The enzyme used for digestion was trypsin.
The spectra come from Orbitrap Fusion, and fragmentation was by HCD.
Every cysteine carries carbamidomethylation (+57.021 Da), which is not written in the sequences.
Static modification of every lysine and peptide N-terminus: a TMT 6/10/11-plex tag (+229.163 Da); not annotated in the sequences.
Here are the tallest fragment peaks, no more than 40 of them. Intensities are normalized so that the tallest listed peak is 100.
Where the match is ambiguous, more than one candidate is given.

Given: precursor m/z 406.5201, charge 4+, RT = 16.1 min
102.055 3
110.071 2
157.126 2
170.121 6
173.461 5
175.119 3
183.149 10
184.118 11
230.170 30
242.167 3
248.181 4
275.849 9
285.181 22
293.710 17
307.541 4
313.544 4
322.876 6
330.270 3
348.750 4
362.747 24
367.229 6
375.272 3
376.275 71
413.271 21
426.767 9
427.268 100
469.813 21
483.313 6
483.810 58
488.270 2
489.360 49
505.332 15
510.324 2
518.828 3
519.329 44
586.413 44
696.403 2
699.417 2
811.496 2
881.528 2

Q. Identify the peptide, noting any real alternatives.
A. HKELAPLK (confident)

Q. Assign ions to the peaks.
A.
| m/z | ion |
|---|---|
| 427.268 | b3++ |
| 376.275 | y1 |
| 483.810 | b4++ |
| 489.360 | y2 |
| 519.329 | b5++ |
| 586.413 | y3 |
| 230.170 | intact tag |
| 362.747 | b2++ |
| 285.181 | b3+++ |
| 293.710 | y3++ |
| 184.118 | b1++ |
| 367.229 | b1 |
| 322.876 | b4+++ |
| 102.055 | Imm-E |
| 242.167 | b2+++ |
| 110.071 | Imm-H |
| 510.324 | b5-H2O++ |